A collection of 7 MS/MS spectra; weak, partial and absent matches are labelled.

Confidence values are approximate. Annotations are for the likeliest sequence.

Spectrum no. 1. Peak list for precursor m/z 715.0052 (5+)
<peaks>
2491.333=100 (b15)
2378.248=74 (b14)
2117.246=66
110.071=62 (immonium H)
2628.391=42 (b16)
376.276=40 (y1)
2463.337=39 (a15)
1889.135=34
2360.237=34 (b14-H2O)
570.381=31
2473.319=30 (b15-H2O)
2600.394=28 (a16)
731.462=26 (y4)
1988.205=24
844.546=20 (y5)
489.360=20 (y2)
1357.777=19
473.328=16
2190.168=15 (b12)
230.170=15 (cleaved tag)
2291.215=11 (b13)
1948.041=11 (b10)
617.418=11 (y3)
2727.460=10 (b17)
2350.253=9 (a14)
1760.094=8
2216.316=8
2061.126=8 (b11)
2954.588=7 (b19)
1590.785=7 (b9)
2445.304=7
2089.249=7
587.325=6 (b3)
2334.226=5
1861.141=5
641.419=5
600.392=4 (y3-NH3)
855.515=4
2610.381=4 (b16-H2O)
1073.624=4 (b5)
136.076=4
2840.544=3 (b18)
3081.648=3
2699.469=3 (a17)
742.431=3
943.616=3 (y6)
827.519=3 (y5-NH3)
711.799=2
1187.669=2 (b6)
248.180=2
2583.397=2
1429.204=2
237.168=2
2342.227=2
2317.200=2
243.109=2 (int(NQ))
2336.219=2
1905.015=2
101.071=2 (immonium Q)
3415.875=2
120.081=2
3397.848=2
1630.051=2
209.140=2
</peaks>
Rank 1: (+229.16)-ELDEK(+229.16)NC(+57.02)QDK(+229.16)LETSLHVLNQIK(+229.16)
Confidence in the match: confident
Mods: a TMT 6/10/11-plex tag on the N-terminus, a TMT 6/10/11-plex tag on K5, carbamidomethylation on C7, a TMT 6/10/11-plex tag on K10 and a TMT 6/10/11-plex tag on K22; Theoretical neutral mass: 3569.9899 Da; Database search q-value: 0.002; Protein: Nesprin-2 (SYNE2, Q8WXH0)

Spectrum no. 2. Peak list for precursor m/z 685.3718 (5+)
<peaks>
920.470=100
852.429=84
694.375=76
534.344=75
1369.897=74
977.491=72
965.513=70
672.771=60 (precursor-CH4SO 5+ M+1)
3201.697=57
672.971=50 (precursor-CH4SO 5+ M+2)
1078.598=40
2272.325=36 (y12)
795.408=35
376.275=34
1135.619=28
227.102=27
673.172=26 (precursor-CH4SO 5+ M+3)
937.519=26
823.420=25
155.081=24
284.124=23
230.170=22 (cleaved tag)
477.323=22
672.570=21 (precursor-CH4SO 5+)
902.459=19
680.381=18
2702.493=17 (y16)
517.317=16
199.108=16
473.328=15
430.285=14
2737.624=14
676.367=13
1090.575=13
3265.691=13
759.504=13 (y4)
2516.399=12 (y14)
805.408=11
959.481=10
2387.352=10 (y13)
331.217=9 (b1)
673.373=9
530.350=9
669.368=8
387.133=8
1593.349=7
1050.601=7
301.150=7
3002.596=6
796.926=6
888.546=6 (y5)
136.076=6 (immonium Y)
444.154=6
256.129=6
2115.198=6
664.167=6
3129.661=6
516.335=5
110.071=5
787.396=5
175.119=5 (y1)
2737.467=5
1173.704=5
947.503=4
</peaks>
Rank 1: (+229.16)-TM(+15.99)QDSVEDFK(+229.16)TK(+229.16)YEEEINK(+229.16)R
Confidence in the match: fairly confident
Mods: a TMT 6/10/11-plex tag on the N-terminus, oxidation on M2, a TMT 6/10/11-plex tag on K10, a TMT 6/10/11-plex tag on K12 and a TMT 6/10/11-plex tag on K19; Theoretical neutral mass: 3421.8211 Da; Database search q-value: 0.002; Protein: Keratin, type II cytoskeletal 4 (KRT4, P19013)

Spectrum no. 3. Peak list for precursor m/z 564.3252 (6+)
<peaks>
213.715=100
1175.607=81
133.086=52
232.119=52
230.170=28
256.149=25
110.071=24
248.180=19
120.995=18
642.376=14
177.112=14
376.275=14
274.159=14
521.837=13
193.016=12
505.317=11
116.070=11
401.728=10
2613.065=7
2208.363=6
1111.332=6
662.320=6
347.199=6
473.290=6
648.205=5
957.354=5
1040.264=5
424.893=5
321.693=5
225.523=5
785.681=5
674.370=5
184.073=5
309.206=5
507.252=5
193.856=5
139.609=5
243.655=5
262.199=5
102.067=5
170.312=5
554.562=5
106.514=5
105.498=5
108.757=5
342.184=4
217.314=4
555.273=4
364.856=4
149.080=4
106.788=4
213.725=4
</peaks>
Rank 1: no peptide assigned

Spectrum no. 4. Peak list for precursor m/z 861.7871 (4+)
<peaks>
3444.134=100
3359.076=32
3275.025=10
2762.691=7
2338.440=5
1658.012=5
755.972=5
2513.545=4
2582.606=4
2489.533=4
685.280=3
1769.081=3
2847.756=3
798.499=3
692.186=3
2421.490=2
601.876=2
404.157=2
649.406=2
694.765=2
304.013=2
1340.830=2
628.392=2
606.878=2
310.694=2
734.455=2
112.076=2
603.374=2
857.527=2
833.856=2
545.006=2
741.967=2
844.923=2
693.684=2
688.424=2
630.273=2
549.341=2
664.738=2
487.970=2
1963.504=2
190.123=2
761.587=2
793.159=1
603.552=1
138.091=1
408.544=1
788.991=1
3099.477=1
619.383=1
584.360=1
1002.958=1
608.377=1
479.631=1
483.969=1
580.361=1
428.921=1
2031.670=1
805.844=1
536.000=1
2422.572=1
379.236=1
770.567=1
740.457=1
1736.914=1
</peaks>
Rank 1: unassigned

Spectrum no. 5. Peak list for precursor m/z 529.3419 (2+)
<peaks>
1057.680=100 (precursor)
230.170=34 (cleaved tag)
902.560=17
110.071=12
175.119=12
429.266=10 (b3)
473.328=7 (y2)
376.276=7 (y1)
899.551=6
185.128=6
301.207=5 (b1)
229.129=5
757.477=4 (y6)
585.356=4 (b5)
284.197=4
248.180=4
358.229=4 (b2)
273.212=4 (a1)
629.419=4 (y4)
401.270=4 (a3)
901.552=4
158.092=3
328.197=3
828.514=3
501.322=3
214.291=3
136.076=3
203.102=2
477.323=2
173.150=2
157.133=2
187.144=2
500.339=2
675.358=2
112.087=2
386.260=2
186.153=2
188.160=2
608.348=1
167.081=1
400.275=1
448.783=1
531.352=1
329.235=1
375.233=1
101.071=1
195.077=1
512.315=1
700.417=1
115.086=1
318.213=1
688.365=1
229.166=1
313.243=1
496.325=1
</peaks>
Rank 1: (+229.16)-AGAVGPK(+229.16)
Confidence in the match: tentative

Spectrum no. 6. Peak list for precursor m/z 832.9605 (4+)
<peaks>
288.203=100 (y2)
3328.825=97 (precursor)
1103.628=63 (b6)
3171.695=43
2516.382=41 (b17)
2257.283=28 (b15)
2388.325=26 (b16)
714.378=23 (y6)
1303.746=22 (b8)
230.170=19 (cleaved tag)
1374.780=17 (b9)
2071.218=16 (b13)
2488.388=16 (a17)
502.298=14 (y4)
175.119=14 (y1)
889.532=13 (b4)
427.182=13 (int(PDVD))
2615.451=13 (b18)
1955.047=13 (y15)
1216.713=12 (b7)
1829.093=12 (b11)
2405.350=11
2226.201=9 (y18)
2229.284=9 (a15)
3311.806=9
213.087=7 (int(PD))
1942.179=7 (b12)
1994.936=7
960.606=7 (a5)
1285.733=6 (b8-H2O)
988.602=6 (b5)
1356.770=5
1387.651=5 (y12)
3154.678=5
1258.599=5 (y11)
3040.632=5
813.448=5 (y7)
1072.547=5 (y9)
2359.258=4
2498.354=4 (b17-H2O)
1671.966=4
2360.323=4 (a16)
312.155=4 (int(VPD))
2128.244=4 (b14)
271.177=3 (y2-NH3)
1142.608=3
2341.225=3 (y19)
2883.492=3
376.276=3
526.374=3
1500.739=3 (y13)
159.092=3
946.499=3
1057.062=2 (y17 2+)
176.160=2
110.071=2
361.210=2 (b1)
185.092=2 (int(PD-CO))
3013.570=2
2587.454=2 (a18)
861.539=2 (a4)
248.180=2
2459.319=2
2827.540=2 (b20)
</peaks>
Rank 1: (+229.16)-MK(+229.16)GNVDISAPK(+229.16)IEGEMQVPDVDIR
Confidence in the match: confident
Mods: a TMT 6/10/11-plex tag on the N-terminus, a TMT 6/10/11-plex tag on K2 and a TMT 6/10/11-plex tag on K11; Theoretical neutral mass: 3327.8139 Da; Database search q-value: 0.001; Protein: Neuroblast differentiation-associated protein AHNAK (AHNAK, Q09666)

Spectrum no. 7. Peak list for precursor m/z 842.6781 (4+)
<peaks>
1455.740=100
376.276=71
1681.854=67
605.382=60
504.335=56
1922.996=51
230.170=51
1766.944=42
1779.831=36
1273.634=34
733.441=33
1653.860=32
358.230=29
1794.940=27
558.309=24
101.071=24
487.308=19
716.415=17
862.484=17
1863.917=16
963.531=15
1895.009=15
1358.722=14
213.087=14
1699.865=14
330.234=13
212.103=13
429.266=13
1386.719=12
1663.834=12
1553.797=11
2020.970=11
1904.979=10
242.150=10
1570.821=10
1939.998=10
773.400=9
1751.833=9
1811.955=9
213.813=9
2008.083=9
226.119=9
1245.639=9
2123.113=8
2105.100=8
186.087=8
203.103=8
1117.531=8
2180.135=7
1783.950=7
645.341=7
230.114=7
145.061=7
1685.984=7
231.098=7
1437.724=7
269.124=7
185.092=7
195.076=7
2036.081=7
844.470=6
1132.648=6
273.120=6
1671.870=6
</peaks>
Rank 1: unknown

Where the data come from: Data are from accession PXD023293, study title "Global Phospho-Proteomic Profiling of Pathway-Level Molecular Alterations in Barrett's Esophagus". Species sampled: Homo sapiens. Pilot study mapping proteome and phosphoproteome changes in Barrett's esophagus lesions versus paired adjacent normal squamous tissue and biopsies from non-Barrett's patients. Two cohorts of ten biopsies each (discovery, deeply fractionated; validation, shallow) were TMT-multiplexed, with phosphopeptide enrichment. The digestion used trypsin. Instrument: Q Exactive HF-X. Multiply charged fragments may be listed at their singly charged m/z, since the data were charge-deconvoluted.